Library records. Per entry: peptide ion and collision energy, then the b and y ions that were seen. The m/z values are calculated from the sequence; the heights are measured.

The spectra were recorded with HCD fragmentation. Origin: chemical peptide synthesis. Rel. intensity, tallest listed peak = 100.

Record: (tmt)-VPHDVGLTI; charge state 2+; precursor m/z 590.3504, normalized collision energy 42
(132.1019,2%) <y1> | (233.1496,6%) <y2> | (329.2386,22%) <b1> | (339.6923,100%) <b4^2+> | (389.2265,7%) <b5^2+> | (417.7372,28%) <b6^2+> | (426.2914,8%) <b2> | (563.3503,4%) <b3> |
(678.3773,6%) <b4> | (834.4671,2%) <b6>

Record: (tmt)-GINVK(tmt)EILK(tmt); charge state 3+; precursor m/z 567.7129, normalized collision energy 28
(376.2757,50%) <y1> | (485.8261,50%) <b5^2+> | (550.3474,100%) <b6^2+> | (606.8895,100%) <b7^2+>

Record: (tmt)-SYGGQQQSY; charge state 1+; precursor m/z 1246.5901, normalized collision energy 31
(269.1132,4%) <y2> | (317.2022,33%) <b1> | (480.2656,44%) <b2> | (537.2870,32%) <b3> | (594.3085,36%) <b4> | (722.3671,96%) <b5> | (850.4257,100%) <b6> | (930.3952,5%) <y8> |
(978.4843,98%) <b7> | (1065.5162,47%) <b8>

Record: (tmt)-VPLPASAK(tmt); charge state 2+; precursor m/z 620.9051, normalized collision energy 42
(329.2386,93%) <b1> | (351.7210,11%) <y5^2+> | (376.2757,40%) <y1> | (426.2914,13%) <b2> | (447.3128,21%) <y2> | (534.3448,39%) <y3> | (539.3754,14%) <b3> | (605.3820,15%) <y4> |
(702.4348,100%) <y5> | (707.4653,2%) <b5> | (794.4974,1%) <b6> | (815.5188,9%) <y6> | (912.5716,40%) <y7>

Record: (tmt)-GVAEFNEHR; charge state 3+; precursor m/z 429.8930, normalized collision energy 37
(156.5926,6%) <y2^2+> | (175.1190,46%) <y1> | (278.1353,3%) <y4^2+> | (287.1917,26%) <b1> | (312.1779,50%) <y2> | (351.6695,2%) <y5^2+> | (386.2601,89%) <b2> | (441.2205,19%) <y3> |
(457.2972,100%) <b3> | (555.2634,42%) <y4> | (586.3398,86%) <b4> | (702.3318,18%) <y5> | (733.4082,7%) <b5> | (831.3744,3%) <y6> | (847.4511,3%) <b6> | (902.4115,1%) <y7>

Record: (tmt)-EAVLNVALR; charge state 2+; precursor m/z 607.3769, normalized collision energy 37
(175.1190,51%) <y1> | (288.2030,4%) <y2> | (359.2128,21%) <b1> | (430.2499,25%) <b2> | (458.3085,4%) <y4> | (529.3184,49%) <b3> | (572.3515,8%) <y5> | (642.4024,41%) <b4> |
(685.4355,19%) <y6> | (756.4453,100%) <b5> | (784.5040,17%) <y7> | (855.5411,77%) <y8> | (926.5508,38%) <b7> | (1039.6349,12%) <b8>

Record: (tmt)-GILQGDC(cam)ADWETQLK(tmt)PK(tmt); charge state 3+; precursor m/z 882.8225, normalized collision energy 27
(287.1917,5%) <b1> | (376.2757,6%) <y1> | (400.2757,17%) <b2> | (415.7968,12%) <y3^2+> | (472.3389,16%) <y4^2+> | (473.3285,100%) <y2> | (513.3598,16%) <b3> | (536.3682,11%) <y5^2+> |
(586.8920,35%) <y6^2+> | (641.4184,16%) <b4> | (651.4133,7%) <y7^2+> | (744.4529,70%) <y8^2+> | (801.9664,6%) <y9^2+> | (813.4668,24%) <b6> | (830.5864,20%) <y3> | (917.5003,30%) <y11^2+> |
(943.6705,7%) <y4> | (1003.5245,13%) <y13^2+> | (1044.5345,7%) <b8> | (1067.5538,10%) <y14^2+> | (1087.5695,68%) <b15^2+> | (1124.0958,13%) <y15^2+> | (1159.5615,29%) <b9> | (1172.7767,4%) <y6> |
(1301.8193,4%) <y7>

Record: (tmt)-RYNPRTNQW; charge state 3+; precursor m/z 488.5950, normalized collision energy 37
(193.6393,16%) <b1^2+> | (205.0972,32%) <y1> | (332.1924,25%) <b3^2+> | (458.7693,12%) <b5^2+> | (509.2932,21%) <b6^2+> | (566.3146,100%) <b7^2+> | (630.3439,28%) <b8^2+> | (663.3776,13%) <b3> |
(801.4002,16%) <y6> | (915.4431,12%) <y7> | (1078.5065,9%) <y8>

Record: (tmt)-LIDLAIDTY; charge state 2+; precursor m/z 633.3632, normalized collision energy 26
(182.0812,63%) <y1> | (283.1288,18%) <y2> | (398.1558,5%) <y3> | (456.3383,7%) <b2> | (571.3653,8%) <b3> | (684.4493,28%) <b4> | (755.4865,100%) <b5> | (868.5705,57%) <b6> |
(983.5975,54%) <b7>

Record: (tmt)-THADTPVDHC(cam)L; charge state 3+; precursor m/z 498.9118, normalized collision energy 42
(132.1019,10%) <y1> | (234.6420,74%) <b2^2+> | (270.1606,14%) <b3^2+> | (292.1326,25%) <y2> | (327.6741,100%) <b4^2+> | (331.2179,44%) <b1> | (370.6734,4%) <y6^2+> | (378.1979,14%) <b5^2+> |
(426.7243,6%) <b6^2+> | (429.1915,18%) <y3> | (468.2768,82%) <b2> | (533.7720,2%) <b8^2+> | (539.3139,14%) <b3> | (544.2184,11%) <y4> | (643.2868,8%) <y5> | (654.3409,40%) <b4> |
(740.3396,10%) <y6> | (755.3885,11%) <b5> | (841.3873,2%) <y7> | (1066.5366,5%) <b8>

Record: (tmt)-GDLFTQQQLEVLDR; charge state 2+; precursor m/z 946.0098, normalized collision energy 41
(175.1190,77%) <y1> | (287.1917,10%) <b1> | (290.1459,6%) <y2> | (402.2186,100%) <b2> | (403.2299,14%) <y3> | (502.2984,19%) <y4> | (515.3027,39%) <b3> | (631.3409,6%) <y5> |
(662.3711,41%) <b4> | (744.4250,7%) <y6> | (745.4041,12%) <y12^2+> | (763.4188,21%) <b5> | (872.4836,4%) <y7> | (891.4774,18%) <b6> | (1000.5422,4%) <y8> | (1019.5359,12%) <b7> |
(1128.6007,4%) <y9> | (1147.5945,7%) <b8> | (1229.6484,6%) <y10> | (1260.6786,2%) <b9> | (1376.7168,4%) <y11> | (1389.7212,2%) <b10> | (1489.8009,8%) <y12> | (1716.9006,1%) <b13>